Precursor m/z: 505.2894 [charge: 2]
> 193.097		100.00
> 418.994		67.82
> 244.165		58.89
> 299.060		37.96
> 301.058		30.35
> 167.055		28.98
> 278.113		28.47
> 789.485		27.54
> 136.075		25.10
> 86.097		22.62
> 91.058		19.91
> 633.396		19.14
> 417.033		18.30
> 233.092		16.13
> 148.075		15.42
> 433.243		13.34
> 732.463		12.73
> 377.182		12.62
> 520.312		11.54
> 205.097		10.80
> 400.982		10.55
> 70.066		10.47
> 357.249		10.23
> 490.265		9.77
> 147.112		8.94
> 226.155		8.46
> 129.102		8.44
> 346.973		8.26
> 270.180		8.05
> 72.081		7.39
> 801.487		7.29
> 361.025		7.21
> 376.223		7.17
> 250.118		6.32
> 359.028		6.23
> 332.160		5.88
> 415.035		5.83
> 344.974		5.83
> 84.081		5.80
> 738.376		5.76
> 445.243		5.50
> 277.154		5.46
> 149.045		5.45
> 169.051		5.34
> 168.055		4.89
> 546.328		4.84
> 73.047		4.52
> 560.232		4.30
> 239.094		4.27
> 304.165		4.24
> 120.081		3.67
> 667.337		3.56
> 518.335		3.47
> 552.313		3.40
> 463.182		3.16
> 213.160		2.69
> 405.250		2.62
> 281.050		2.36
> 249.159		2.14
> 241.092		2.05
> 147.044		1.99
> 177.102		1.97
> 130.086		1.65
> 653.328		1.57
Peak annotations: 193.10 a1, 244.17 y2, 278.11 b2, 789.49 y7, 136.08 imm(Y), 86.10 imm(L/I), 633.40 y5, 433.24 int GVIY, 732.46 y6, 377.18 b3, 520.31 y4, 70.07 imm(P), 357.25 y3, 490.27 b4, 147.11 y1, 226.16 y2-H2O, 129.10 y1-H2O, 270.18 int GVI, 72.08 imm(V), 376.22 int VIY, 250.12 a2, 84.08 imm(K-NH3), 277.15 int IY, 213.16 int VI, 249.16 int IY-CO, 130.09 y1-NH3, 653.33 b5
Proposed peptides: {"(+57.02)-YGVIYLPK": "85%"}
Elemental formula: C50H76N10O12
Calculated mass: 1008.5644 Da
Precursor error: -0.2 ppm
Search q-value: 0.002
Observed mass: 1008.564 Da
Order not fixed by the main ion series: none

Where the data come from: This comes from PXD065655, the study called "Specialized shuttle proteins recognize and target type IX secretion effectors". The specimen is from Flavobacterium johnsoniae. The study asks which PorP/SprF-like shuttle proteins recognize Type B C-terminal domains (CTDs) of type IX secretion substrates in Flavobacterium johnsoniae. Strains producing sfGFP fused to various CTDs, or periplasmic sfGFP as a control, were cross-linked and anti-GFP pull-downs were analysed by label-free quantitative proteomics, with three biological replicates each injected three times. Conditions of this sample: strain: CJ1827 (streptomycin-resistant derivative of ATCC 17061); material: cell lysate; medium: Casitone Yeast Extract (CYE); extract: anti-GFP co-immunoprecipitation after DSSO cross-linking. Digest: trypsin. These spectra were measured on Q Exactive Plus. Note that fragments of known charge are reported as if singly charged.